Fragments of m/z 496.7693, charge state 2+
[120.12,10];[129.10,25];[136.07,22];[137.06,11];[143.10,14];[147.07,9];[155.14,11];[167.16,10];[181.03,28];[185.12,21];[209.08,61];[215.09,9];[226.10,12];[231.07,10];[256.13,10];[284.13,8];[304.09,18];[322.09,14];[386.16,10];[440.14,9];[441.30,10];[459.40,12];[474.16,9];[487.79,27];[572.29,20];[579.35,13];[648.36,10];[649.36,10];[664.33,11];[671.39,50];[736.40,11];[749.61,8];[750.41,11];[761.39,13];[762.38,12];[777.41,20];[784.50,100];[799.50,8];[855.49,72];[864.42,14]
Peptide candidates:
1. HAIVIC(+57.02)NR(+10.01), secure
Formula: C35[13C]6H71N11[15N]4O11S
Error: -2.1 ppm
Explained intensity: 54%
Cleavages seen: 5 of 7
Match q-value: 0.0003
Source protein: Coatomer subunit alpha (COPA, P53621)
Residues: 509-516
Organism: Homo sapiens
Measured neutral mass: 991.524 Da
Order not fixed by the main ion series: I5-N7
Peak assignments:
185.12	y1
572.29	y4
671.39	y5
784.50	y6
855.49	y7
209.08	b2
322.09	b3
167.16	y1-H2O
441.30	y3-H2O
181.03	a2
487.79	precursor-H2O^2

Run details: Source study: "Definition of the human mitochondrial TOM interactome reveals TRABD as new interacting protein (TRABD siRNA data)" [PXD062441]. The sample was prepared from Homo sapiens. Experimental condition: strain: HEK293 Flp-In T-REx; material: whole cell lysate; medium: SILAC DMEM high glucose with 10% dialyzed FBS; time: 72 h after siRNA transfection; silac mix: TRABD siRNA versus non-targeting siRNA. Protease: trypsin. Mass spectrometer Orbitrap Ascend, fragmentation HCD. Fragment m/z values are accurate only to about 0.5.